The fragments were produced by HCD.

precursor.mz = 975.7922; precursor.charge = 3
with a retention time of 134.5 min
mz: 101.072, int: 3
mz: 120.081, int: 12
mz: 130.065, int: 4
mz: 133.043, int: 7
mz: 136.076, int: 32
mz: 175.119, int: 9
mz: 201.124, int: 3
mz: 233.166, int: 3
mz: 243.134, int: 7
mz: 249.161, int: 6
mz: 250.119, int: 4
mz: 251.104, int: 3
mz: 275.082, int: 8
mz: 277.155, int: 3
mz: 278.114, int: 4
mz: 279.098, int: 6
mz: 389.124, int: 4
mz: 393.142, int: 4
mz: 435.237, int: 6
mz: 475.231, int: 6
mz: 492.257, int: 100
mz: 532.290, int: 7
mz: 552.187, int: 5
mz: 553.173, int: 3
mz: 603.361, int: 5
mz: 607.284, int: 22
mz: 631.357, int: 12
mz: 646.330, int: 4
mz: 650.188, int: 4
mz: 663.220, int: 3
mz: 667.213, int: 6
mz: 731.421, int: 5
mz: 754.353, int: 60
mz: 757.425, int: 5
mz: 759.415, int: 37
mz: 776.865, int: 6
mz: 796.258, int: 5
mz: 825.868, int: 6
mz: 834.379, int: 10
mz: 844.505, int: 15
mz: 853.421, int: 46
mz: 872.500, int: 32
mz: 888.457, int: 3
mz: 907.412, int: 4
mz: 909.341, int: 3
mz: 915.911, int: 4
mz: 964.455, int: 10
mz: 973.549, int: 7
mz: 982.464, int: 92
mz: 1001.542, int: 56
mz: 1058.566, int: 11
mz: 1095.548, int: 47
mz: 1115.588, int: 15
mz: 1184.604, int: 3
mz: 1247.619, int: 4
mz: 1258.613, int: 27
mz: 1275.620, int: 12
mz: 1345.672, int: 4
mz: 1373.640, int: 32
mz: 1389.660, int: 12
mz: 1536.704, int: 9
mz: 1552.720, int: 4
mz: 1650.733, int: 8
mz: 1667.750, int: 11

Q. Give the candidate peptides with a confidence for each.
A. IFRDVQLEGGC[Carbamidomethyl]NYDYIEVFDGPYR, very strong

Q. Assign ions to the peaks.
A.
mz,ion
492.257,y4
982.464,y8
754.353,y6
1001.542,b8
1095.548,y9
853.421,y7
759.415,b6
872.500,b7
1373.640,y11
136.076,immonium Y
1258.613,y10
607.284,y5
1115.588,b10
844.505,a7
120.081,immonium F
1275.620,b11
631.357,b5
1389.660,b12
1058.566,b9
1667.750,b14
964.455,y8-H2O
834.379,b14^2
1536.704,y12
175.119,y1
275.082,internal-C[Carbamidomethyl]N
1650.733,y13
243.134,internal-LE
133.043,immonium C(cam)
532.290,b4
973.549,a8
776.865,b13^2
249.161,internal-YI-CO
279.098,internal-YD
435.237,y3
475.231,y4-NH3
825.868,y13^2
603.361,a5
731.421,a6
393.142,internal-NYD
1247.619,a11
278.114,internal-NY
1552.720,b13
389.124,internal-GGC[Carbamidomethyl]N
250.119,internal-NY-CO
915.911,b15^2
101.072,immonium Q
233.166,a2
553.173,internal-C[Carbamidomethyl]NYD
251.104,internal-YD-CO
277.155,internal-YI

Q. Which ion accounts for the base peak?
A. Peak at m/z 492.257, assigned y4: the last 4 residues (GPYR), charge 1+.